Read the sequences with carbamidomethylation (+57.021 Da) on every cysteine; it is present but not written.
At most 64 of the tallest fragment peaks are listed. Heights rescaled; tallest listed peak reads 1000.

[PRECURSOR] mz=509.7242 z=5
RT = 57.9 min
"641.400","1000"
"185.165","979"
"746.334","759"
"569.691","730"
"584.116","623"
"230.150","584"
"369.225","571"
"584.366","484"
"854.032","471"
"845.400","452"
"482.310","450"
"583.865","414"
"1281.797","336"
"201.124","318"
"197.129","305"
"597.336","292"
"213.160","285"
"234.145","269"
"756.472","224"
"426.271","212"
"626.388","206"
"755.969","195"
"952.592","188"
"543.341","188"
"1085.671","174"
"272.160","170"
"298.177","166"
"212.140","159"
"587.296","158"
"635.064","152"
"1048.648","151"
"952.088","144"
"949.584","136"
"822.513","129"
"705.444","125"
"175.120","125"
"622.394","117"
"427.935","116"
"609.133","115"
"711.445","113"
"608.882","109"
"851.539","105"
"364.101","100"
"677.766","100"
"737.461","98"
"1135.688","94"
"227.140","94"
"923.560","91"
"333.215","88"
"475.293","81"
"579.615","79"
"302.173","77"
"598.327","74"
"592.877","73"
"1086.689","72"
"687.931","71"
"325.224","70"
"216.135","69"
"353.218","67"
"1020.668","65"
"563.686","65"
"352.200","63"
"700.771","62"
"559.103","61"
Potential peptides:
1) LVTVTKPVPVTKPVTVSRPIVVSK: 0.99
PTMs: none
Calculated mass: 2543.5778 Da
Cleavages seen: 12 of 23
Organism: Homo sapiens
Order not fixed by the main ion series: L1-V2, T3-V4, K6-V8, P9-V10, T15-R18, P19-V21, S23-K24
Interpreted peaks: {"641.400": "y12²⁺", "185.165": "a2", "569.691": "y16³⁺", "230.150": "internal TK", "584.366": "y11-NH3²⁺", "854.032": "y16²⁺", "583.865": "y11-H2O²⁺", "1281.797": "y12", "201.124": "internal VT", "197.129": "internal PV", "213.160": "b2", "234.145": "y2", "756.472": "y14²⁺ isotope", "426.271": "internal VTKP", "755.969": "y14²⁺", "952.592": "b18²⁺ isotope", "543.341": "y10²⁺", "1085.671": "y10", "298.177": "internal PVT", "212.140": "internal TK-H2O", "635.064": "b18³⁺", "1048.648": "b20-NH3²⁺", "952.088": "b18²⁺", "705.444": "y13²⁺", "622.394": "internal PVPVTK", "427.935": "y12³⁺", "711.445": "y20³⁺", "677.766": "y19³⁺", "333.215": "y3", "302.173": "internal TVT", "592.877": "y11²⁺", "325.224": "internal KPV", "216.135": "y2-H2O"}

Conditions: The sample was sourced from Homo sapiens. Recorded for this sample: treatment: SP1 motif DNA; method: label-free; digestion: trypsin and LysC. enzyme=trypsin. MS/MS fragmentation: HCD.